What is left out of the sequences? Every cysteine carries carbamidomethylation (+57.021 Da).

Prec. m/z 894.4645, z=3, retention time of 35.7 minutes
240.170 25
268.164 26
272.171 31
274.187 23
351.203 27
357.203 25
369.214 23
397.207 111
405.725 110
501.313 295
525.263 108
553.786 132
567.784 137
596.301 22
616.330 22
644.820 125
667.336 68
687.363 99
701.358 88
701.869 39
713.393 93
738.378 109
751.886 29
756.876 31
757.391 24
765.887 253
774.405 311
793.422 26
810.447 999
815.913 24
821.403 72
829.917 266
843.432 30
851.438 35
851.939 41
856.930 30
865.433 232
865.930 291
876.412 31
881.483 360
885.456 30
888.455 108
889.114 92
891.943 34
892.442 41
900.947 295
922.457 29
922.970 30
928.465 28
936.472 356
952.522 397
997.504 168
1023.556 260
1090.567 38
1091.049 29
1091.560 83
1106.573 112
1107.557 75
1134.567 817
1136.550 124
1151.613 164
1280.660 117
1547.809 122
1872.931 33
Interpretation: EIDRLQNAGHPGLEQAAAPPDAAAIR, probable
Theoretical neutral mass: 2680.3681 Da | Explained intensity: 86% | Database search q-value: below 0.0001 | Protein match: ATP/GTP-binding protein (FRAAL2322, Q0RNB8) | Neutral mass: 2680.372 Da | Order not shown by the fragments: E1-G9, P11-G12, A22-R26
Matched peaks: int(PGL) 268.164, y7++ 357.203, y8-NH3++ 397.207, y8++ 405.725, y5+ 501.313, int(PGLEQ) 525.263, b10++ 567.784, int(PGLEQA) 596.301, y6+ 616.330, b12++ 644.820, b13++ 701.358, y7+ 713.393, b6-NH3+ 738.378, b14-H2O++ 756.876, b14++ 765.887, y16++ 774.405, y8-NH3+ 793.422, y8+ 810.447, b15-NH3++ 821.403, b15++ 829.917, b7-H2O+ 851.438, b16-NH3++ 856.930, b16++ 865.433, b16++ 13C 865.930, y9+ 881.483, parent-H2O+++ 888.455, b17-H2O++ 891.943, b17-NH3++ 892.442, b17++ 900.947, b8-H2O+ 922.457, b18++ 936.472, y10+ 952.522, b9+ 997.504, y11+ 1023.556, b21++ 1091.049, a10+ 1106.573, b10+ 1134.567, y12+ 1151.613, y13+ 1280.660, y16+ 1547.809

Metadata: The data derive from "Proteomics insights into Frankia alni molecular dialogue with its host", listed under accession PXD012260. The sample under study is from Frankia alni ACN14a. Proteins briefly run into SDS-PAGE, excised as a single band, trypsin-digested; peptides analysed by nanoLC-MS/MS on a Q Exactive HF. Digested with trypsin.